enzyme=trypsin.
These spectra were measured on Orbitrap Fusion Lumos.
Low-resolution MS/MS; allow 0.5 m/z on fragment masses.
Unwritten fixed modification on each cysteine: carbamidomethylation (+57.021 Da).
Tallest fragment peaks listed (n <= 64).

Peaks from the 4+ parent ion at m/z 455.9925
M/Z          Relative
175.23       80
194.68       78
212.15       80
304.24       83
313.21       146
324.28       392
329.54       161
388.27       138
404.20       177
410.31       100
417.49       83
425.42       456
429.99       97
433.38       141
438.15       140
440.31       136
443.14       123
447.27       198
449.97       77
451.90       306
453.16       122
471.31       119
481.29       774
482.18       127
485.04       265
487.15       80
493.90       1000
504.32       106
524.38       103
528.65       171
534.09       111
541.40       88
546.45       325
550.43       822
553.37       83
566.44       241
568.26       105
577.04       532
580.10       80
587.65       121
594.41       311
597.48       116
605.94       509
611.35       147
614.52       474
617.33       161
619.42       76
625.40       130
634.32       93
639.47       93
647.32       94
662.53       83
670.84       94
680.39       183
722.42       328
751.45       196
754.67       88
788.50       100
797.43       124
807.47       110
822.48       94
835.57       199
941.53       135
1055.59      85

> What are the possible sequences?
* RGVPAIQLHSDSGDRGR (high)

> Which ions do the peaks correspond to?
- 175.23: y1
- 194.68: y3++
- 313.21: b3
- 324.28: y6++
- 388.27: y3
- 410.31: b4
- 425.42: y8++
- 451.90: precursor-H2O++++
- 481.29: b5
- 482.18: b5 iso1
- 487.15: b9++
- 493.90: y9++
- 550.43: y10++
- 594.41: b6
- 614.52: y11++
- 647.32: y6
- 670.84: y12++
- 722.42: b7
- 835.57: b8

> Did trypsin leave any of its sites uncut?
2, after R1 and R15.

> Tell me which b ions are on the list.
b3, b4, b5, b6, b7, b8 and b9.